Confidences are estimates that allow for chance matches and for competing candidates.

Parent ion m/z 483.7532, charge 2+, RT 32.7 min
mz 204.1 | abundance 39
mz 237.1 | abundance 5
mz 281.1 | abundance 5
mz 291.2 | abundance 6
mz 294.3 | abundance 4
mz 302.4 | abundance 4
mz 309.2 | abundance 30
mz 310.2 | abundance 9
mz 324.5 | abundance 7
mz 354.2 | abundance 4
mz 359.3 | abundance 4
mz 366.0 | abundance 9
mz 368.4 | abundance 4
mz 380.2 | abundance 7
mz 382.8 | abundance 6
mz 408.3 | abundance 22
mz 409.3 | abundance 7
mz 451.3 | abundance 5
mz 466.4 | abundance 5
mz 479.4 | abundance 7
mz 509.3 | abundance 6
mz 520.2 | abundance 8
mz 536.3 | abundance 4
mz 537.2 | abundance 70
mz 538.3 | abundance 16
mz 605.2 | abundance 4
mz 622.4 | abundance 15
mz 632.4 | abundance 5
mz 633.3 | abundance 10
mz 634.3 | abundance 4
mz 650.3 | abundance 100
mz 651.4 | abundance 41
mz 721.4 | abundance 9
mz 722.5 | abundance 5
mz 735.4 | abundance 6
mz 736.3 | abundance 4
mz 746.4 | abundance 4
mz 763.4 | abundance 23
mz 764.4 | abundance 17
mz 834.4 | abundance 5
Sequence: NGHVEIIAN (very high, 99%)
Mods: none; Chemical formula: C41H67N13O14; Theoretical neutral mass: 965.4930 Da; Share of listed intensity explained: 78%; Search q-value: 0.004; Neutral mass: 965.492 Da; Cleavage: one end was not made by the enzyme; Residues the ladder does not order: N1-H3, A8-N9
Fragment ions:
y2 +AN 204.1
b3 +NGH 309.2
b4 +V 408.3
b5 +E 537.2
b6 +I 650.3
b7 +I 763.4
b3-H2O 291.2
b5-NH3 520.2
b6-H2O 632.4
b6-NH3 633.3
b7-NH3 746.4
a3 281.1
a4 380.2
a5 509.3
a6 622.4
a7 735.4
b4 13C 409.3
b5 13C 538.3
b6-NH3 13C 634.3
b6 13C 651.4

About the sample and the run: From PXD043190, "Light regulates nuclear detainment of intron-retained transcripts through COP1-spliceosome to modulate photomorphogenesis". The sample was taken from Arabidopsis thaliana. Recorded for this sample: genotype: DCS5 overexpression (YFP tag); treatment: immunoprecipitation bait DCS5 (YFP tag). Proteins were subjected to digestion with trypsin. Spectra were recorded on Orbitrap Fusion using HCD fragmentation. Fragment tolerance: 0.5 m/z.